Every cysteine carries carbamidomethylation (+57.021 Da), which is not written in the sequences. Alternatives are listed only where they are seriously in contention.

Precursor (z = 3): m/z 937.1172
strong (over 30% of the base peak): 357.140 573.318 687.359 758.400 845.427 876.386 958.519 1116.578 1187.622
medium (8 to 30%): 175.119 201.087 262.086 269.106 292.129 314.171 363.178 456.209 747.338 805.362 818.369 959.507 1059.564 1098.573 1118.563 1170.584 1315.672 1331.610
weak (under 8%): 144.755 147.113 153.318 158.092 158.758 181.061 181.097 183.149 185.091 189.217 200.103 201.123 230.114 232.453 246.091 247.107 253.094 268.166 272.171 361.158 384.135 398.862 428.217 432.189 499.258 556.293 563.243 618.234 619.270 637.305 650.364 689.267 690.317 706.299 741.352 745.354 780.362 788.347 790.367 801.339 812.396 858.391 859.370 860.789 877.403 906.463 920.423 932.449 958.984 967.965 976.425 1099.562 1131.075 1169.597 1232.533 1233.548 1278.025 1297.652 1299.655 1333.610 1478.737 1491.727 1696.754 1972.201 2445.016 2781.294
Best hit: AELMNM[+15.9949]VAPSGDVYQAGTLSANPIGMR, 60%; alternatively AELM[+15.9949]NMVAPSGDVYQAGTLSANPIGMR, 35%
Measured neutral mass: 2808.330 Da
Peak assignments (best match): 175.119 [y1], 363.178 [y3], 573.318 [y5], 687.359 [y6], 758.400 [y7], 845.427 [y8], 958.519 [y9], 1059.564 [y10], 1116.578 [y11], 1187.622 [y12], 1315.672 [y13], 1478.737 [y14], 201.087 [b2], 314.171 [b3], 706.299 [b6], 805.362 [b7], 876.386 [b8], 1232.533 [b12], 1331.610 [b13], 158.092 [y1-NH3], 556.293 [y5-NH3], 1098.573 [y11-H2O], 1099.562 [y11-NH3], 1169.597 [y12-H2O], 1170.584 [y12-NH3], 1297.652 [y13-H2O], 689.267 [b6-NH3], 788.347 [b7-NH3], 812.396 [b8-CH4SO], 858.391 [b8-H2O], 859.370 [b8-NH3], 185.091 [internal PS], 200.103 [internal QA], 201.123 [internal LS], 230.114 [internal AGT], 246.091 [internal MN], 262.086 [internal NM[+15.9949]], 268.166 [internal VAP], 292.129 [internal YQ], 357.140 [internal PSGD], 432.189 [internal NM[+15.9949]VA], 456.209 [internal PSGDV], 619.270 [internal PSGDVY]

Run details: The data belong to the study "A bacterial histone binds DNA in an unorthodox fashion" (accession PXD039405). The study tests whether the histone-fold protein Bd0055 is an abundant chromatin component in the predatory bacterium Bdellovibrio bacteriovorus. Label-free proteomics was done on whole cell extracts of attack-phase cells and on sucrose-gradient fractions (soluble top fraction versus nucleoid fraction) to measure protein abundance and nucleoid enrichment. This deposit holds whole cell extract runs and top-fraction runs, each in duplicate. Experimental condition: organism: Bdellovibrio bacteriovorus; material: cells; extract: whole cell extract; method: Q Exactive, HCD, 120 min gradient. The protein sample was treated with trypsin for digestion. Acquired with HCD fragmentation.